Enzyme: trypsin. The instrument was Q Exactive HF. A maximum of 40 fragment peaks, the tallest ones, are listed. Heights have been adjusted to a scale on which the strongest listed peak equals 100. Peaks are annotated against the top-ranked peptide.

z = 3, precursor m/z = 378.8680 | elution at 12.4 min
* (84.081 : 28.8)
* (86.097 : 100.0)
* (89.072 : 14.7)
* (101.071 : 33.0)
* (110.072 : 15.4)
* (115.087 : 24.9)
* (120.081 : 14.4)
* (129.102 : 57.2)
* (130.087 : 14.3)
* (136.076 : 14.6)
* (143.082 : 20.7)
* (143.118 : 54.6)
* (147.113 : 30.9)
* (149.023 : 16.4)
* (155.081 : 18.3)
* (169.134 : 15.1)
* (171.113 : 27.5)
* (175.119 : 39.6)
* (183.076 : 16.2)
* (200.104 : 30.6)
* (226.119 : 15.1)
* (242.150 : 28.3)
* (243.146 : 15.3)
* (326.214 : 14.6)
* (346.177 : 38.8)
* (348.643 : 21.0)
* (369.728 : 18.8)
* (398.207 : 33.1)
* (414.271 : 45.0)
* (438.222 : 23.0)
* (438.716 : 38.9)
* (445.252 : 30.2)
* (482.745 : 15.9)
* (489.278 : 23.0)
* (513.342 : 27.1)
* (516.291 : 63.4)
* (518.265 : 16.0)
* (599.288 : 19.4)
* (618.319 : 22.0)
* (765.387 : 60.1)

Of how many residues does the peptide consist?
Number of residues: 10.

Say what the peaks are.
immonium K-NH3	84.081
immonium Q	101.071
immonium F	120.081
y1-H2O	129.102
y1-NH3	130.087
a2	143.118
y1	147.113
b2	171.113
b3	242.150
y7-H2O++	438.222
y7-NH3++	438.716
y8++	482.745
y4	489.278
y9++	518.265
y5	618.319
y6	765.387

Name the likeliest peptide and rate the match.
1. VAAQFEGREK	almost certain

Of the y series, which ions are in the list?
y1, y4, y5, y6, y8 and y9.

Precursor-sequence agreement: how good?
theoretical_mz=378.8683; error=-0.7 ppm.